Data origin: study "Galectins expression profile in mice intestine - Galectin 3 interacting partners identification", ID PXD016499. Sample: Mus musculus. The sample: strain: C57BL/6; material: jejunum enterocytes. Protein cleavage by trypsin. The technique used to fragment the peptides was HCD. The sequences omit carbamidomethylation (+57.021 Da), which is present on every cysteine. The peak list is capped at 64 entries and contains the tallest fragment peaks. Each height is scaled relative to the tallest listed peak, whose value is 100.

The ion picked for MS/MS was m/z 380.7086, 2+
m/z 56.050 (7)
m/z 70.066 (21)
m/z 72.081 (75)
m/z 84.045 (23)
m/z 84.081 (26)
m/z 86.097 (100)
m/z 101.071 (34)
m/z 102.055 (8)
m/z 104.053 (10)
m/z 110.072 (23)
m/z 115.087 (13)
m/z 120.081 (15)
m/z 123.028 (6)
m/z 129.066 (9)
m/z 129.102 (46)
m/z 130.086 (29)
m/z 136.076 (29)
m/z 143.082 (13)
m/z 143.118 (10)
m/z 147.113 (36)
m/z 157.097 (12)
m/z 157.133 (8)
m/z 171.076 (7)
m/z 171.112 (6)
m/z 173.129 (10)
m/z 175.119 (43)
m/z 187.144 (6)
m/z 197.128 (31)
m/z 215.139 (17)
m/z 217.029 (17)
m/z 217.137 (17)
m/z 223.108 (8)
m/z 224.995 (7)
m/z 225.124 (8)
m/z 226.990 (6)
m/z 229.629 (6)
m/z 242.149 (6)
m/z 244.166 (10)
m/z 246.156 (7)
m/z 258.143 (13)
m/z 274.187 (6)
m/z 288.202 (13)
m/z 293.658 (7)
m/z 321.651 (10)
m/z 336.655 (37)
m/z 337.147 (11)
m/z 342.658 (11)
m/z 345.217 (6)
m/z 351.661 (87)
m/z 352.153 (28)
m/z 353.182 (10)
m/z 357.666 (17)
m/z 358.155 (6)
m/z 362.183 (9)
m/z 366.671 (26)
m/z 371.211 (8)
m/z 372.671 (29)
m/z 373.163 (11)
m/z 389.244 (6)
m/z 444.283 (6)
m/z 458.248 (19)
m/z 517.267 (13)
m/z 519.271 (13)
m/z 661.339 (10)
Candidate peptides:
1) AAVACLR, probability 85%
2) none of these, probability 15%
PTMs: only the fixed ones
Elemental formula: C31H57N11O9S
Calculated mass: 759.4061 Da
Precursor error: -4.6 ppm
Matched intensity: 23%
Backbone bonds with an ion: 4 of 6
Fragment matches: imm. L/I (86.097); imm. V (72.081); y1 (175.119); y4 (519.271); y2 (288.202); b2 (143.082); a2 (115.087); b3 (242.149)